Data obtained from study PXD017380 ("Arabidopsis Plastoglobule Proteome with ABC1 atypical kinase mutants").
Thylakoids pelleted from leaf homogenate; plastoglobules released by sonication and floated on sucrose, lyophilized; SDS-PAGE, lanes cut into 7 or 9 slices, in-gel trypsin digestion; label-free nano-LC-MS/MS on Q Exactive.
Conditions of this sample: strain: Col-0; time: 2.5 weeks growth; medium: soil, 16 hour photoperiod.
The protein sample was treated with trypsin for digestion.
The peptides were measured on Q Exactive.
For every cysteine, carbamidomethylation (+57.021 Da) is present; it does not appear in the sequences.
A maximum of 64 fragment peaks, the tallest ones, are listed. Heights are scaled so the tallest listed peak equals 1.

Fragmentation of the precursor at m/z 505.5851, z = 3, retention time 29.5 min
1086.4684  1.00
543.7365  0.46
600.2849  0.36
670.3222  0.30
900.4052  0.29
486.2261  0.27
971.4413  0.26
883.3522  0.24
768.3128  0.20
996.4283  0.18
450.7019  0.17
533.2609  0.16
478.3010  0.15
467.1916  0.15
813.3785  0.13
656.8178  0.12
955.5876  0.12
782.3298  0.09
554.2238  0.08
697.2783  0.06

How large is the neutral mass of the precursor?
The calculation (m/z − 1.00728) × 3 returns 1513.733 Da.

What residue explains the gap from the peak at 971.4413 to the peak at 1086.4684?
They sit 115.0271 apart, and that matches aspartate (D) (residue mass 115.0269).

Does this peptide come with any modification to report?
Yes. The peptide carries the following: methylation on E8.

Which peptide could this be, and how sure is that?
TTLIDASE[Methyl]HDVDGK
Confidence: 0.85

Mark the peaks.
450.70 [y8^2], 467.19 [int HDVD], 486.23 [y9^2], 533.26 [y5], 543.74 [y10^2], 600.28 [y11^2], 656.82 [y12^2], 670.32 [y6], 813.38 [y7], 900.41 [y8], 971.44 [y9], 1086.47 [y10]

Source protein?
PsbP-like protein 1, chloroplastic (PPL1, P82538), residues 158 to 171.